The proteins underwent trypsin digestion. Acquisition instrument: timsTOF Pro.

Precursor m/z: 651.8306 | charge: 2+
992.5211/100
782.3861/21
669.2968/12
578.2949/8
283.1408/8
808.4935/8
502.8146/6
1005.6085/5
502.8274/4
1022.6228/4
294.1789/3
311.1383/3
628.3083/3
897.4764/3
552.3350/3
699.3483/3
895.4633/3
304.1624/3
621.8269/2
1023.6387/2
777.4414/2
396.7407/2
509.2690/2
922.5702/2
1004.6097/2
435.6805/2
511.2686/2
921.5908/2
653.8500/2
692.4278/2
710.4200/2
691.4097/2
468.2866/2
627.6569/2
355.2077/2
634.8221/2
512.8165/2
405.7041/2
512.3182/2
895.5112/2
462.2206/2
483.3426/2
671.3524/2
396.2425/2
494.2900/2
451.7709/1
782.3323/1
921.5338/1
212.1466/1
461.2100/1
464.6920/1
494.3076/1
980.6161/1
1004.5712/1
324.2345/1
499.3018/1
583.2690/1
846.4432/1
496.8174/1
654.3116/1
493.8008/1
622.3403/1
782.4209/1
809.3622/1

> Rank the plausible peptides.
FYPILC(cam)GSAFK
Conf.: 99%

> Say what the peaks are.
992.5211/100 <y9>
782.3861/21 <y7>
669.2968/12 <y6>
578.2949/8 <y10++>
283.1408/8 <a2>
808.4935/8 <n/a>
502.8146/6 <n/a>
1005.6085/5 <n/a>
502.8274/4 <n/a>
1022.6228/4 <n/a>
294.1789/3 <y2>
311.1383/3 <b2>
628.3083/3 <int PILC(cam)GS>
897.4764/3 <n/a>
552.3350/3 <n/a>
699.3483/3 <n/a>
895.4633/3 <y8>
304.1624/3 <n/a>
621.8269/2 <n/a>
1023.6387/2 <n/a>
777.4414/2 <n/a>
396.7407/2 <n/a>
509.2690/2 <y5>
922.5702/2 <n/a>
1004.6097/2 <n/a>
435.6805/2 <n/a>
511.2686/2 <n/a>
921.5908/2 <n/a>
653.8500/2 <n/a>
692.4278/2 <n/a>
710.4200/2 <n/a>
691.4097/2 <n/a>
468.2866/2 <n/a>
627.6569/2 <n/a>
355.2077/2 <n/a>
634.8221/2 <n/a>
512.8165/2 <n/a>
405.7041/2 <n/a>
512.3182/2 <n/a>
895.5112/2 <n/a>
462.2206/2 <n/a>
483.3426/2 <n/a>
671.3524/2 <n/a>
396.2425/2 <n/a>
494.2900/2 <n/a>
451.7709/1 <n/a>
782.3323/1 <n/a>
921.5338/1 <n/a>
212.1466/1 <n/a>
461.2100/1 <n/a>
464.6920/1 <n/a>
494.3076/1 <n/a>
980.6161/1 <n/a>
1004.5712/1 <n/a>
324.2345/1 <n/a>
499.3018/1 <n/a>
583.2690/1 <n/a>
846.4432/1 <n/a>
496.8174/1 <n/a>
654.3116/1 <n/a>
493.8008/1 <n/a>
622.3403/1 <n/a>
782.4209/1 <n/a>
809.3622/1 <n/a>

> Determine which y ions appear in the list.
y2, y5, y6, y7, y8, y9 and y10.

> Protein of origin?
Elongation factor G (fusA, B8H414), residues 254 to 264.

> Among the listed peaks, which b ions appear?
b2.

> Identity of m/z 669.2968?
At m/z 669.2968 the ion is y6, which denotes the last 6 residues (CGSAFK), charge 1+.